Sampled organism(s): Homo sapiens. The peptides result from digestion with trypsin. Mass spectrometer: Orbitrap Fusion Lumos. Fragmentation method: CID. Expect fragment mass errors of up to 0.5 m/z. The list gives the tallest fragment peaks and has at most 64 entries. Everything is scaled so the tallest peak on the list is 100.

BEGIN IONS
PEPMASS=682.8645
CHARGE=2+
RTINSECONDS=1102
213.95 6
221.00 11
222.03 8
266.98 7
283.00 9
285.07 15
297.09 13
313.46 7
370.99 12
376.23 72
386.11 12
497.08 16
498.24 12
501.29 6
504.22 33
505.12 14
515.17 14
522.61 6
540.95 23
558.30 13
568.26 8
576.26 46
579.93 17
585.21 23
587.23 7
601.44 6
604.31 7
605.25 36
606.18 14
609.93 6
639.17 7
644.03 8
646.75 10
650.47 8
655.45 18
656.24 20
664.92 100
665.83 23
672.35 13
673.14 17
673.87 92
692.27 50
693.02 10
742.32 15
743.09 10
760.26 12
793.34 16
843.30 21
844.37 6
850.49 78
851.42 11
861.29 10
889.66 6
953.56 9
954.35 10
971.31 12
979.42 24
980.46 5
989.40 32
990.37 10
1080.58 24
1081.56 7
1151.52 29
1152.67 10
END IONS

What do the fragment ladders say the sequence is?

The precursor m/z of 682.8645 at charge 2+ translates to a neutral mass of 1363.714 Da.

y series, reading in from the C-terminus, initial value water plus a proton (19.018):
y1 376.23: +357.21 = K(+229.16)
y2 504.22: +127.99 = Q
y3 605.25: +101.03 = T
y4 692.27: +87.02 = S
y5 793.34: +101.07 = T
y6 850.49: +57.15 = G
y7 979.42: +128.93 = E
y8 1080.58: +101.16 = T
y9 1151.52: +70.94 = A
MH+ minus the last y ion: 213.20 = possibly G + R, or N + V

From the N-terminus, the b series, with one proton (1.007) as its origin:
b2 213.95: +212.94 = possibly G + R, or N + V
b3 285.07: +71.12 = A
b4 386.11: +101.04 = T
b5 515.17: +129.06 = E
b7 673.14: +157.97 = possibly A + S, or G + T
b8 760.26: +87.12 = S
b9 861.29: +101.03 = T
b10 989.40: +128.11 = Q
Subtract the last b ion from the whole peptide (MH+, less water): 357.31 = K(+229.16)

That gives [212.94]ATEGTSTQK(tmt); these steps do not settle the rest.

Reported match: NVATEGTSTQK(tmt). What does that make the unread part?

NV accounts for the 212.94 gap (calc. 213.111).
Peptide mass: 1363.715 Da (calculated).

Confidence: 0.99
Fragment assignments: [(213.95, "b2"), (266.98, "b3-H2O"), (285.07, "b3"), (376.23, "y1"), (386.11, "b4"), (497.08, "b5-H2O"), (504.22, "y2"), (505.12, "y2 M+1"), (515.17, "b5"), (540.95, "y8^2"), (576.26, "y9^2"), (587.23, "y3-H2O"), (605.25, "y3"), (606.18, "y3 M+1"), (656.24, "b7-NH3"), (673.14, "b7"), (673.87, "prec-H2O^2"), (692.27, "y4"), (742.32, "b8-H2O"), (760.26, "b8"), (793.34, "y5"), (843.30, "b9-H2O"), (850.49, "y6"), (851.42, "y6 M+1"), (861.29, "b9"), (971.31, "b10-H2O"), (979.42, "y7"), (980.46, "y7 M+1"), (989.40, "b10"), (990.37, "b10 M+1"), (1080.58, "y8"), (1081.56, "y8 M+1"), (1151.52, "y9"), (1152.67, "y9 M+1")]